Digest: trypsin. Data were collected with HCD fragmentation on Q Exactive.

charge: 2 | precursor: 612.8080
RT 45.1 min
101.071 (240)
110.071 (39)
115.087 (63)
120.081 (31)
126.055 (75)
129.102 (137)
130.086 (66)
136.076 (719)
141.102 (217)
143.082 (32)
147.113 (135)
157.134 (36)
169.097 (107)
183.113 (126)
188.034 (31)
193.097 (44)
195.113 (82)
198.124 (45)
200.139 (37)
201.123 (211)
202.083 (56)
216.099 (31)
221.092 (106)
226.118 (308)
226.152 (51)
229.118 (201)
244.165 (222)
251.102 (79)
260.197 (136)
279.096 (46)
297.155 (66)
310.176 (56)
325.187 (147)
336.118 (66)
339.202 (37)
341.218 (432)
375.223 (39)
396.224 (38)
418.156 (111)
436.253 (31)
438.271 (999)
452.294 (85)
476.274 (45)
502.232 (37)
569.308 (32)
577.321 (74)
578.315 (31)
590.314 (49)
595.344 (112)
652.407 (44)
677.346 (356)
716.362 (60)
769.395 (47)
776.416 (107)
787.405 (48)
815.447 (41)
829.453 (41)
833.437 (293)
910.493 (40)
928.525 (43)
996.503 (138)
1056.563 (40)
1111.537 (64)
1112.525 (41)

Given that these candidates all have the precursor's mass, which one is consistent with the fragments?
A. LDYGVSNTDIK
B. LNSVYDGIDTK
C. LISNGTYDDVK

A; LDYGVSNTDIK.

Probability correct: 0.99
Labelled peaks: y(1)-H2O (129.102) | y(1)-NH3 (130.086) | immonium Y (136.076) | y(1) (147.113) | a(2) (201.123) | b(2) (229.118) | y(2) (260.197) | DYG internal (336.118) | y(3) (375.223) | SNTD internal (418.156) | y(4) (476.274) | y(5) (590.314) | y(6) (677.346) | y(7) (776.416) | y(8) (833.437) | y(9) (996.503) | y(10) (1111.537)